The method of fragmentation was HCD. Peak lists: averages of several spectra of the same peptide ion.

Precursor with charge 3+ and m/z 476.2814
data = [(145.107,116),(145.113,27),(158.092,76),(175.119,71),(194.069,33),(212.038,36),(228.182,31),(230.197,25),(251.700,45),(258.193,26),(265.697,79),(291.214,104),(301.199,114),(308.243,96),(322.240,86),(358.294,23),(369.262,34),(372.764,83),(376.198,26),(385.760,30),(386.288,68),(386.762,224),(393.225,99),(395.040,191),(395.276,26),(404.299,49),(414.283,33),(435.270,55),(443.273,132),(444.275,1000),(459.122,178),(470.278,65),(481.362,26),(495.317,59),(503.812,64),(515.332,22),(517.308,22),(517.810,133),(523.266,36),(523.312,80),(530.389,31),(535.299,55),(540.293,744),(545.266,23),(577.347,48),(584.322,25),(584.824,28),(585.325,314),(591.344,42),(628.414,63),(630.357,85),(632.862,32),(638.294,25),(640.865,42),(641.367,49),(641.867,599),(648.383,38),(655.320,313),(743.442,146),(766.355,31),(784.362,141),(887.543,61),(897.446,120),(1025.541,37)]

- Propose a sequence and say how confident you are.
  1) (itraq4)-LK(itraq4)LEDFFAR 99%

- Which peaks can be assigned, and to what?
  y1 175.119
y3 393.225
y4 540.293
y5 655.320
y6 784.362
y7 897.446
y8^2+ 585.325
b1 258.193
b2 530.389
b2^2+ 265.697
b3^2+ 322.240
b4^2+ 386.762
b5 887.543
b5^2+ 444.275
b6^2+ 517.810
b7^2+ 591.344
y1-NH3 158.092
y3-NH3 376.198
y4-NH3 523.266
y5-NH3 638.294
y6-H2O 766.355
b5-H2O^2+ 435.270
a1 230.197
precursor-H2O^3+ 470.278
int(K(itraq4)L-CO) 358.294
int(K(itraq4)L) 386.288
int(K(itraq4)LE) 515.332
int(K(itraq4)LED) 630.357
tag ion 145.107